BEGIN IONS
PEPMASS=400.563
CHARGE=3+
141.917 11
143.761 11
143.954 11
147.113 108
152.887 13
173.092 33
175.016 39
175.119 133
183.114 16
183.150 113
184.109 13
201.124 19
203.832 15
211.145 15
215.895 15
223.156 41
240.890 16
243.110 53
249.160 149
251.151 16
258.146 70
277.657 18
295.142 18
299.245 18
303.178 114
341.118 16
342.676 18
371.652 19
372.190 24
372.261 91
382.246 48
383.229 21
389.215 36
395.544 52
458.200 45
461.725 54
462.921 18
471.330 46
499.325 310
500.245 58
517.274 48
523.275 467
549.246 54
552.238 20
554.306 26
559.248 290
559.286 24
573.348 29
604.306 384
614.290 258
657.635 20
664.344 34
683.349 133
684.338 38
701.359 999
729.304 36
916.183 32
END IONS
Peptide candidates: {"KVTAVPSQNQK": "99%"}
Modifications: none | Calculated mass: 1198.6670 Da | Explained intensity: 52% | Bonds covered: 5 of 10 | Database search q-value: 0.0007 | Source protein: Transmembrane protein 214 (Tmem214, Q8BM55) | Observed mass: 1198.667 Da | Order not shown by the fragments: K1-V5, N9-Q10
Peak annotations:
147.113 → y1
389.215 → y3
517.274 → y4
604.306 → y5
701.359 → y6
499.325 → b5
258.146 → y2-NH3
372.190 → y3-NH3
500.245 → y4-NH3
683.349 → y6-H2O
684.338 → y6-NH3
211.145 → b2-NH3
382.246 → b4-H2O
383.229 → b4-NH3
471.330 → a5
173.092 → TA internal
183.114 → VT-H2O internal
201.124 → VT internal
243.110 → QN internal
458.200 → SQNQ internal

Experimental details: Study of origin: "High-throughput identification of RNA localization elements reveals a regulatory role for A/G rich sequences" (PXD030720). Taxonomy: Mus musculus. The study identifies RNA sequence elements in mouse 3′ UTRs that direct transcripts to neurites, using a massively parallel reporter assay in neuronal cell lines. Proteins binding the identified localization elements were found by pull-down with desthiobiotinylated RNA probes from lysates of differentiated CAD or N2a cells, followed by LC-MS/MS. Recorded for this sample: material: RNA pull-down eluate from differentiated neuronal cell lysate; extract: desthiobiotinylated RNA affinity purification. Protein digestion was performed with trypsin. The mass spectrometer was Q Exactive HF. Fragment peaks have been charge-reduced to 1+ wherever their charge could be determined.